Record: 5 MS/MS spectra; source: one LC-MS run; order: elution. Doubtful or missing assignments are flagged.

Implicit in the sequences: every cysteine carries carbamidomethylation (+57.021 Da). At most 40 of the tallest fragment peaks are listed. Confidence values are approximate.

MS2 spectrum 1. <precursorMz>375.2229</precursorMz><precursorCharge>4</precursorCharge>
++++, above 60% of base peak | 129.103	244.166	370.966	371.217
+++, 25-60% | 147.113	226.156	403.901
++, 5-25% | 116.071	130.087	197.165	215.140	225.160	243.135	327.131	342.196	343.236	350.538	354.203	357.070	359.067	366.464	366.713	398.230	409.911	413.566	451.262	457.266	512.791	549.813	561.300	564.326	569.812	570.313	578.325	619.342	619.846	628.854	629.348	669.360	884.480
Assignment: KLETTKKPDNVPK
Estimated probability: 99%
Fragment matches: 147.113 (y1) | 244.166 (y2) | 343.236 (y3) | 669.360 (y6) | 564.326 (y10(2+)) | 628.854 (y11(2+)) | 457.266 (y12(3+)) | 578.325 (b10(2+)) | 451.262 (b12(3+)) | 129.103 (y1-H2O) | 130.087 (y1-NH3) | 226.156 (y2-H2O) | 619.846 (y11-H2O(2+)) | 225.160 (b2-NH3) | 354.203 (b3-NH3) | 512.791 (b9-NH3(2+)) | 569.812 (b10-NH3(2+)) | 619.342 (b11-NH3(2+)) | 370.966 (precursor-NH3(4+)) | 215.140 (internal LE-CO) | 243.135 (internal LE) | 327.131 (internal PDN) | 371.217 (precursor-NH3(4+) isotope) | 570.313 (b10-NH3(2+) isotope)

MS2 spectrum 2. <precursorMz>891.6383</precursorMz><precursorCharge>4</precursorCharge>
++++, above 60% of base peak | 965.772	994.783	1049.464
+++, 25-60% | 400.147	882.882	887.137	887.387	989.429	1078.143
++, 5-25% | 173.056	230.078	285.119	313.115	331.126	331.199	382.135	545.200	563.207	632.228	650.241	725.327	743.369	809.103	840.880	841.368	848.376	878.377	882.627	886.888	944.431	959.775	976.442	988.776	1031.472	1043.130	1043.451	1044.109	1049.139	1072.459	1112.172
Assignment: DGGTSYSPQENSHNHSALHSSNSHSSNPSNNPSK isolated at M+1
Estimated probability: 40%
Runners-up: DGGTSYSPQENSHN[Deamidated]HSALHSSNSHSSNPSNNPSK, probability 15%; DGGTSYSPQEN[Deamidated]SHNHSALHSSNSHSSNPSNNPSK, probability 15%; DGGTSYSPQENSHNHSALHSSN[Deamidated]SHSSNPSNNPSK, probability 10%
Fragment matches, taking the likeliest candidate: 331.199 (y3) | 743.369 (y7) | 944.431 (y9) | 1031.472 (y10) | 840.880 (y16(2+)) | 976.442 (y19(2+)) | 965.772 (y27(3+)) | 994.783 (y28(3+)) | 1049.139 (y29(3+)) | 1078.143 (y30(3+)) | 848.376 (y32(4+)) | 173.056 (b2) | 230.078 (b3) | 331.126 (b4) | 313.115 (b4-H2O) | 400.147 (b5-H2O) | 563.207 (b6-H2O) | 650.241 (b7-H2O) | 886.888 (precursor-H2O(4+)) | 887.137 (precursor-NH3(4+)) | 887.387 (precursor-NH3(4+) isotope) | 1049.464 (y29(3+) isotope)

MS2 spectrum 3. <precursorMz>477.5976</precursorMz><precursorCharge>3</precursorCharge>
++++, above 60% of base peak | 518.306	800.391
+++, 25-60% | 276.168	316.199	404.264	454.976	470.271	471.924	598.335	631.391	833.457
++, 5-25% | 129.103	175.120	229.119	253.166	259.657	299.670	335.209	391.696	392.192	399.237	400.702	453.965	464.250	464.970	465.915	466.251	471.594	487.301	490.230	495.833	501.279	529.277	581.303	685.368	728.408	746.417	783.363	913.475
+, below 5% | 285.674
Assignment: LREAQSDLNKTR
Estimated probability: 99%
Fragment matches: 175.120 (y1) | 276.168 (y2) | 404.264 (y3) | 518.306 (y4) | 259.657 (y4(2+)) | 631.391 (y5) | 316.199 (y5(2+)) | 746.417 (y6) | 833.457 (y7) | 581.303 (y10(2+)) | 399.237 (b3) | 470.271 (b4) | 598.335 (b5) | 299.670 (b5(2+)) | 685.368 (b6) | 800.391 (b7) | 400.702 (b7(2+)) | 913.475 (b8) | 501.279 (y4-NH3) | 728.408 (y6-H2O) | 253.166 (b2-NH3) | 783.363 (b7-NH3) | 391.696 (b7-H2O(2+)) | 392.192 (b7-NH3(2+)) | 471.594 (precursor-H2O(3+)) | 471.924 (precursor-NH3(3+)) | 229.119 (internal DL)

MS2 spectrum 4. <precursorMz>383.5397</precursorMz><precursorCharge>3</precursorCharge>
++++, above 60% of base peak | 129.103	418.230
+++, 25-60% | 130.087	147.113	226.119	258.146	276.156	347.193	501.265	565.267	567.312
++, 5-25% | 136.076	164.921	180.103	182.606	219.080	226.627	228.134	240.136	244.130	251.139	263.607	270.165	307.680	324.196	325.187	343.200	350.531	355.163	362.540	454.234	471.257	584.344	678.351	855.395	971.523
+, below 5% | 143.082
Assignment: DKVQLM[Oxidation]AAEK
Estimated probability: 99%
Fragment matches: 147.113 (y1) | 276.156 (y2) | 347.193 (y3) | 418.230 (y4) | 565.267 (y5) | 678.351 (y6) | 244.130 (b2) | 343.200 (b3) | 471.257 (b4) | 584.344 (b5) | 129.103 (y1-H2O) | 130.087 (y1-NH3) | 258.146 (y2-H2O) | 501.265 (y5-CH4SO) | 226.119 (b2-H2O) | 325.187 (b3-H2O) | 454.234 (b4-NH3) | 567.312 (b5-NH3) | 143.082 (internal AA) | 219.080 (internal M[Oxidation]A) | 228.134 (internal VQ)

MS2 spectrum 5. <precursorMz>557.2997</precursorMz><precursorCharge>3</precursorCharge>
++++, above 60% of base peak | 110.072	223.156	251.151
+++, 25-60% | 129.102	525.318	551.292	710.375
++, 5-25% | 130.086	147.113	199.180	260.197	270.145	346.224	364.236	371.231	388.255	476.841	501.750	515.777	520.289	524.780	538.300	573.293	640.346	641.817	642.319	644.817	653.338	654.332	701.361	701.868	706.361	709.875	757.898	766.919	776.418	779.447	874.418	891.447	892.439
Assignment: HLISSLQNHN[Deamidated]HQLK
Estimated probability: 90%
Runners-up: HLISSLQN[Deamidated]HNHQLK, probability 5%
The doubt is over which residue is modified.
Fragment matches, taking the likeliest candidate: 147.113 (y1) | 260.197 (y2) | 388.255 (y3) | 525.318 (y4) | 640.346 (y5) | 891.447 (y7) | 710.375 (y12(2+)) | 766.919 (y13(2+)) | 251.151 (b2) | 364.236 (b3) | 538.300 (b5) | 779.447 (b7) | 515.777 (b9(2+)) | 573.293 (b10(2+)) | 641.817 (b11(2+)) | 129.102 (y1-H2O) | 130.086 (y1-NH3) | 371.231 (y3-NH3) | 874.418 (y7-NH3) | 501.750 (y8-NH3(2+)) | 644.817 (y11-H2O(2+)) | 701.361 (y12-H2O(2+)) | 701.868 (y12-NH3(2+)) | 757.898 (y13-H2O(2+)) | 346.224 (b3-H2O) | 520.289 (b5-H2O) | 223.156 (a2) | 551.292 (precursor-H2O(3+)) | 110.072 (immonium H) | 642.319 (b11(2+) isotope)

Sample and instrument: The sample comes from Homo sapiens. Digestion was done with trypsin. For these spectra the fragmentation method was HCD.